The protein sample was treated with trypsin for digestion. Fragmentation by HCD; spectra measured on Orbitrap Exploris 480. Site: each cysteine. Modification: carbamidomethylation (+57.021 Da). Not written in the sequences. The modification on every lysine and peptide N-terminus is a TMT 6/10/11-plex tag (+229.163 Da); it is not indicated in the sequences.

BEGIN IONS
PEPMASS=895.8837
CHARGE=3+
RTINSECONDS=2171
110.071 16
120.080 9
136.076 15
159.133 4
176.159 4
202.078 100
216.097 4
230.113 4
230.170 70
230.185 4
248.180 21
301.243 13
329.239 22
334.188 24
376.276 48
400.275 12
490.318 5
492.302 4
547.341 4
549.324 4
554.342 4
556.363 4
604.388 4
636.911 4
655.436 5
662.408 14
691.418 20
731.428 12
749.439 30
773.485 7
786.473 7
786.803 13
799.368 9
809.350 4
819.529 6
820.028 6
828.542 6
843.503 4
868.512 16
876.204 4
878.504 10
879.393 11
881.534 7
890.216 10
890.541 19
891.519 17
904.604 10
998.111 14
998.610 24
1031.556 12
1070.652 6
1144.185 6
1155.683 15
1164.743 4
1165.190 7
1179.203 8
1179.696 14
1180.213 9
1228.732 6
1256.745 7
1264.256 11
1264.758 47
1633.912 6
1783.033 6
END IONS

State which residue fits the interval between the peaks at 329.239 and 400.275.
Gap 71.036: alanine (A), residue mass 71.037.

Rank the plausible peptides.
VAFKPVATILRPQDSIDK
Confidence: 0.99
Other candidates: none

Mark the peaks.
376.276 y1 | 604.388 y3 | 691.418 y4 | 1031.556 y7 | 891.519 y14++ | 1179.203 y17++ | 786.473 y17+++ | 329.239 b1 | 400.275 b2 | 547.341 b3 | 904.604 b4 | 636.911 b8++ | 998.111 b14++ | 1155.683 b17++ | 819.529 b11-NH3++ | 301.243 a1 | 120.080 F immonium | 230.170 intact tag | 786.803 y17+++ M+1 | 820.028 b11-NH3++ M+1 | 998.610 b14++ M+1 | 1179.696 y17++ M+1